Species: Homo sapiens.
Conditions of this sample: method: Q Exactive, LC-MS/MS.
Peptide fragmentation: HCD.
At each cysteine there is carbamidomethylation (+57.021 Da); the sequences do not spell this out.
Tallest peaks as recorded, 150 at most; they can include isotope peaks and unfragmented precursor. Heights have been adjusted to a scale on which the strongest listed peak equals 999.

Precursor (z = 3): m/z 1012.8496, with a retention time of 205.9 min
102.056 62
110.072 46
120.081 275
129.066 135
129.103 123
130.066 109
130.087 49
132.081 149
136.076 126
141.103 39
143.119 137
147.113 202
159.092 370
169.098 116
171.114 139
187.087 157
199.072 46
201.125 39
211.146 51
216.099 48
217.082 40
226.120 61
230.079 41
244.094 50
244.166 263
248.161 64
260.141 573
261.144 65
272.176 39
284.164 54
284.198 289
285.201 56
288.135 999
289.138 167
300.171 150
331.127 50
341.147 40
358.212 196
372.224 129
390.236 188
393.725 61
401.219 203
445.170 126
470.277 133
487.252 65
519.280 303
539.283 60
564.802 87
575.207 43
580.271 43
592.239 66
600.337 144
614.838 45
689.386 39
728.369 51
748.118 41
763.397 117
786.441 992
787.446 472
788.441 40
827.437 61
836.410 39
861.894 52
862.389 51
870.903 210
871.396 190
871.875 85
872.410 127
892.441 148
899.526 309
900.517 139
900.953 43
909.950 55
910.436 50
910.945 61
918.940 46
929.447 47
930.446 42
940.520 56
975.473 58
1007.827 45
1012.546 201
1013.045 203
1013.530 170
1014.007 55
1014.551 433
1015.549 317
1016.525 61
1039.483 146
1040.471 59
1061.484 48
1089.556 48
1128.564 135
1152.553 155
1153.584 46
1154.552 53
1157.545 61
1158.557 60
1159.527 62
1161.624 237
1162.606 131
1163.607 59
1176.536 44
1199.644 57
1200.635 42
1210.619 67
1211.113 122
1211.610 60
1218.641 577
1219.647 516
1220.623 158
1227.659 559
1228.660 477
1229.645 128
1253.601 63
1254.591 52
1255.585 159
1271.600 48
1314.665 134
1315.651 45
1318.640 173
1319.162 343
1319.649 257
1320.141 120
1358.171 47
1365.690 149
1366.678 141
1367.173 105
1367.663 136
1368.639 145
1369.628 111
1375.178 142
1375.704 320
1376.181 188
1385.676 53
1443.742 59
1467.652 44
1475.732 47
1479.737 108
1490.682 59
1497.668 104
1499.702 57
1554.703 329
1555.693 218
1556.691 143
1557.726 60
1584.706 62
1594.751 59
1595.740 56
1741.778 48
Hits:
#1 TWLSENQRLVSQDNFGFDLPAVEAATK (99%)
Modified residues: none | Backbone bonds with an ion: 21 of 26 | From protein: Spectrin beta chain, non-erythrocytic 1 (SPTBN1, Q01082) | Position in protein: 436-462 | Observed mass: 3035.527 Da
Fragment assignments:
mz,ion
102.056,E immonium
120.081,F immonium
129.103,y1-H2O+
130.087,y1-NH3+
141.103,internal-PA-CO
143.119,internal-AV-CO
147.113,y1+
159.092,W immonium
169.098,internal-PA
171.114,internal-AV
199.072,internal-SE-H2O
201.125,internal-LS
211.146,internal-LP
216.099,internal-SQ
217.082,internal-SE
230.079,internal-DN
244.094,internal-EN
248.161,y2+
260.141,y5++
272.176,internal-WL-CO
288.135,b2+
289.138,b2+ 13C
300.171,internal-WL
331.127,internal-SEN
372.224,y4-H2O+
390.236,y4+
393.725,y8++
401.219,b3+
445.170,internal-SQDN
519.280,y5+
539.283,internal-PAVEAA
564.802,b9++
600.337,y6-H2O+
689.386,y7+
786.441,y8+
787.446,y8+ 13C
836.410,b14++
899.526,y9+
900.953,b15-H2O++
909.950,b15++
929.447,b16-H2O++
1014.551,y10+
1015.549,y10+ 13C
1089.556,y20++
1128.564,b9+
1153.584,y21++
1161.624,y11+
1210.619,y22++
1211.113,y22++ 13C
1211.610,y22++ 13C2
1218.641,y12+
1219.647,y12+ 13C
1227.659,b10+
1228.660,b10+ 13C
1314.665,b11+
1315.651,b23-NH3++
1318.640,y24++
1365.690,y13+
1375.178,y25++
1479.737,y14+
1594.751,y15+